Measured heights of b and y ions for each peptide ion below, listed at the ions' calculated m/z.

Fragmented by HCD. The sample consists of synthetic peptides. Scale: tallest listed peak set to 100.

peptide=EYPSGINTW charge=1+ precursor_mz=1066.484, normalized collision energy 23
306.145	1	y2
420.188	5	y3
533.272	1	y4
534.219	2	b5
590.293	4	y5
647.304	23	b6
761.346	8	b7
774.378	100	y7
862.394	17	b8
937.441	2	y8

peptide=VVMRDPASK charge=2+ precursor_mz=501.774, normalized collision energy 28
147.113	15	y1
199.144	5	b2
234.145	19	y2
402.235	80	y4
452.239	5	y8²⁺
486.286	4	b4
601.313	100	b5
769.403	18	b7
804.403	15	y7
856.435	13	b8

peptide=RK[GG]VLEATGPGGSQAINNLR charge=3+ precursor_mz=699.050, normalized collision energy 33
175.119	15	y1
288.203	8	y2
370.724	4	b5²⁺
402.246	11	y3
406.243	6	b6²⁺
485.277	10	b8²⁺
498.315	8	b3
516.289	53	y4
533.804	4	b9²⁺
562.315	10	b10²⁺
563.802	97	y11²⁺
590.825	6	b11²⁺
592.313	33	y12²⁺
611.399	17	b4
629.373	57	y5
634.341	9	b12²⁺
642.836	8	y13²⁺
698.371	39	b13²⁺
700.410	96	y6
733.889	8	b14²⁺
740.441	45	b5
811.478	54	b6
828.469	57	y7
912.526	58	b7
915.501	53	y8
969.548	100	b8
972.522	54	y9
1029.544	71	y10
1123.622	9	b10
1126.596	67	y11
1180.643	11	b11
1183.618	38	y12
1284.666	5	y13

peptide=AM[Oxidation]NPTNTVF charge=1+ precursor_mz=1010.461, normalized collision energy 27
219.080	23	b2
333.123	68	b3
531.223	21	b5
645.266	36	b6
678.346	100	y6
746.314	71	b7
792.389	35	y7
845.382	56	b8

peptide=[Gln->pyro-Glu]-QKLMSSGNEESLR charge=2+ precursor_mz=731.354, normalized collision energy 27
175.119	10	y1
240.134	31	b2
288.203	3	y2
353.218	40	b3
375.235	11	y3
484.259	39	b4
504.278	10	y4
555.248	2	y10²⁺
571.291	9	b5
611.790	4	y11²⁺
633.320	6	y5
658.323	4	b6
715.344	2	b7
747.363	9	y6
804.385	32	y7
829.387	3	b8
891.417	47	y8
958.430	4	b9
978.449	100	y9
1087.472	3	b10
1109.489	45	y10
1222.573	22	y11
1287.589	2	b12

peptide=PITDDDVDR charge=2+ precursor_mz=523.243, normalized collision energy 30
175.119	10	y1
211.144	21	b2
290.146	1	y2
312.192	4	b3
389.214	6	y3
427.219	2	b4
504.241	6	y4
542.246	1	b5
619.268	11	y5
657.273	1	b6
734.295	15	y6
835.343	100	y7
948.427	21	y8

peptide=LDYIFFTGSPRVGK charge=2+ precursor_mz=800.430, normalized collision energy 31
147.113	1	y1
204.134	2	y2
229.118	13	b2
303.203	1	y3
392.182	85	b3
401.233	1	y8²⁺
474.767	2	y9²⁺
505.266	13	b4
548.301	9	y10²⁺
556.357	17	y5
604.843	5	y11²⁺
643.389	9	y6
652.334	7	b5
686.375	7	y12²⁺
700.410	43	y7
743.888	3	y13²⁺
799.403	2	b6
801.458	61	y8
948.526	80	y9
1095.595	100	y10
1208.679	13	y11
1371.742	2	y12

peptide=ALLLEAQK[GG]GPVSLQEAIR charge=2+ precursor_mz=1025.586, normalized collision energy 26
175.119	12	y1
288.203	4	y2
298.213	13	b3
359.240	6	y3
411.297	5	b4
488.283	6	y4
540.339	11	b5
611.376	12	b6
616.341	9	y5
720.402	6	y12²⁺
729.425	6	y6
739.435	11	b7
755.920	13	y13²⁺
816.457	27	y7
820.442	9	y14²⁺
876.984	15	y15²⁺
933.526	12	y16²⁺
981.573	42	b8
1012.579	32	y9
1038.594	13	b9
1069.600	100	y10
1234.715	10	b11
1311.738	25	y11
1434.832	4	b13
1439.797	18	y12
1510.834	13	y13
1639.876	7	y14

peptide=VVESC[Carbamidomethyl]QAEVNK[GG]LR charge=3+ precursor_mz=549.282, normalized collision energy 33
175.119	24	y1
199.144	51	b2
265.674	1	y3²⁺
288.203	27	y2
322.696	3	y4²⁺
328.187	6	b3
372.230	3	y5²⁺
415.219	4	b4
472.270	2	y7²⁺
530.341	24	y3
536.299	4	y8²⁺
575.249	3	b5
616.314	15	y9²⁺
644.384	100	y4
659.830	10	y10²⁺
703.308	5	b6
724.352	10	y11²⁺
743.452	89	y5
773.886	4	y12²⁺
774.345	9	b7
872.495	95	y6
903.388	3	b8
943.532	96	y7
1071.591	35	y8
1231.621	7	y9
1318.653	4	y10